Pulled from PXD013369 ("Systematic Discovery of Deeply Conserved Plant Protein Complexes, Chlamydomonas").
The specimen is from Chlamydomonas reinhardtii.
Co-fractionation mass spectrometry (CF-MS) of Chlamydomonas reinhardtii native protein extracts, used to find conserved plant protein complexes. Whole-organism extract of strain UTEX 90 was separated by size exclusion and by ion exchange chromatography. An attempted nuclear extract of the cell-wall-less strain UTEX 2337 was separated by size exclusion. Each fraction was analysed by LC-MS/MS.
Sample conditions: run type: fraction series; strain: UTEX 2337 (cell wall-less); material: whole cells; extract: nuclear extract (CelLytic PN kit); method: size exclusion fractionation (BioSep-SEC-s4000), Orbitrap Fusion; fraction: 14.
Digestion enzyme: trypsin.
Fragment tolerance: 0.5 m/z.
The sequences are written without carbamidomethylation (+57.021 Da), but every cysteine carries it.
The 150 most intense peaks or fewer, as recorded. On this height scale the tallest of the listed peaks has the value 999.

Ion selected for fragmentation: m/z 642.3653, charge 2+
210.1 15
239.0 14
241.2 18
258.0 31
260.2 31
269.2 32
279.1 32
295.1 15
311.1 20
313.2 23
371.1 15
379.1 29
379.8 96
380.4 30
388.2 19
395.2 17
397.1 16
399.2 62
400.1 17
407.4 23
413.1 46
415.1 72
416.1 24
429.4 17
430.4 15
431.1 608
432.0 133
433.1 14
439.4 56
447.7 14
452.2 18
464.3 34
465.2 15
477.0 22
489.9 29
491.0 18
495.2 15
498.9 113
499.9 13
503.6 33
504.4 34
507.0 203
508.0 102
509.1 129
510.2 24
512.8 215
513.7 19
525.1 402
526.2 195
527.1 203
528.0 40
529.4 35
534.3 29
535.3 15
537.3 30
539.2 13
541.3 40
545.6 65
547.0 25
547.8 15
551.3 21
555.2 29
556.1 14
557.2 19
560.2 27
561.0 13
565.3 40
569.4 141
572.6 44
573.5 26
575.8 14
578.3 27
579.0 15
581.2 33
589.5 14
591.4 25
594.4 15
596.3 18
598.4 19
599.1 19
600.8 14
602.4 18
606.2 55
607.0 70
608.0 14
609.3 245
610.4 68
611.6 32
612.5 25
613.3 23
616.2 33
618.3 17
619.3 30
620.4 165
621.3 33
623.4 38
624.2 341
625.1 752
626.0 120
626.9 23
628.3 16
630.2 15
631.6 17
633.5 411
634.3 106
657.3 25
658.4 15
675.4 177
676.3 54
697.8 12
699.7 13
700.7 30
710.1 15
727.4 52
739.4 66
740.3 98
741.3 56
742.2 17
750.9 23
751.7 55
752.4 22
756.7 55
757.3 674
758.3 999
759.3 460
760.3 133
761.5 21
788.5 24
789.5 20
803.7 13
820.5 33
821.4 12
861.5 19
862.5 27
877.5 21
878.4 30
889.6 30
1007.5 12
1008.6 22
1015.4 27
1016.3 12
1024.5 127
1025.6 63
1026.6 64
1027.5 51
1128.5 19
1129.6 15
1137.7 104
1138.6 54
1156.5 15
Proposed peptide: TRHTLPNGFLK
Confidence in the match: 99%
PTMs: none; Molecular formula: C58H94N18O15; Cleavages seen: 9 of 10; Protein: Uncharacterized protein (CHLRE_06g289550v5, A8J2G4); Residues the ladder does not order: T1-R2
Interpreted peaks: 258.0 (b2), 260.2 (y2), 407.4 (y3), 464.3 (y4), 512.8 (b9^2), 569.4 (b10^2), 578.3 (y5), 591.4 (b5-H2O), 609.3 (b5), 610.4 (b5 iso1), 633.5 (precursor-H2O^2), 634.3 (precursor-NH3^2), 675.4 (y6), 676.3 (y6 iso1), 788.5 (y7), 820.5 (b7), 821.4 (b7 iso1), 877.5 (b8), 889.6 (y8), 1008.6 (y9-H2O), 1024.5 (b9), 1025.6 (b9 iso1), 1026.6 (y9), 1027.5 (y9 iso1), 1137.7 (b10), 1138.6 (b10 iso1)